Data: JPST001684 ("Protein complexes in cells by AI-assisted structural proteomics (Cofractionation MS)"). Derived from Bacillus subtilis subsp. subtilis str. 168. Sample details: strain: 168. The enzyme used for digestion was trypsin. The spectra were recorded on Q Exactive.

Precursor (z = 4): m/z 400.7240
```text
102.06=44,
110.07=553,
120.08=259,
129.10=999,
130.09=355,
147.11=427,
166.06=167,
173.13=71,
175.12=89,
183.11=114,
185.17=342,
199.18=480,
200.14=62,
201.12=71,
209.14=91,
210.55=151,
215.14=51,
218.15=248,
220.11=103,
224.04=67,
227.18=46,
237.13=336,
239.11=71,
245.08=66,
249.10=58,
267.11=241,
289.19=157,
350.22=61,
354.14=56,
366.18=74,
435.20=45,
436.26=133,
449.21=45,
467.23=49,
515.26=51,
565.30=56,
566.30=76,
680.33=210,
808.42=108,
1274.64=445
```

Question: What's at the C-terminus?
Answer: K, lysine.

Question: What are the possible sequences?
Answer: {"LIVHESIKDEFAAK": "99%"}

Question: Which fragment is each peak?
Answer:
  102.06 imm. E
  110.07 imm. H
  120.08 imm. F
  129.10 y1-H2O+
  130.09 y1-NH3+
  147.11 y1+
  199.18 a2+
  200.14 y2-H2O+
  201.12 y2-NH3+
  209.14 internal VH-CO
  218.15 y2+
  227.18 b2+
  237.13 internal VH
  239.11 internal HE-CO
  245.08 internal DE
  249.10 internal HE-H2O
  267.11 internal HE
  289.19 y3+
  350.22 internal IVH
  354.14 internal HES
  366.18 internal VHE
  436.26 y4+
  467.23 internal HESI
  565.30 y5+
  680.33 y6+
  808.42 y7+
  1274.64 y11+

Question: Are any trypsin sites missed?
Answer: 1, namely after K8.

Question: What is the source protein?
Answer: Succinate-semialdehyde dehydrogenase [NADP(+)] (gabD, P94428), residues 272 to 285.

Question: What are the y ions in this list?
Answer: y1, y2, y3, y4, y5, y6, y7 and y11.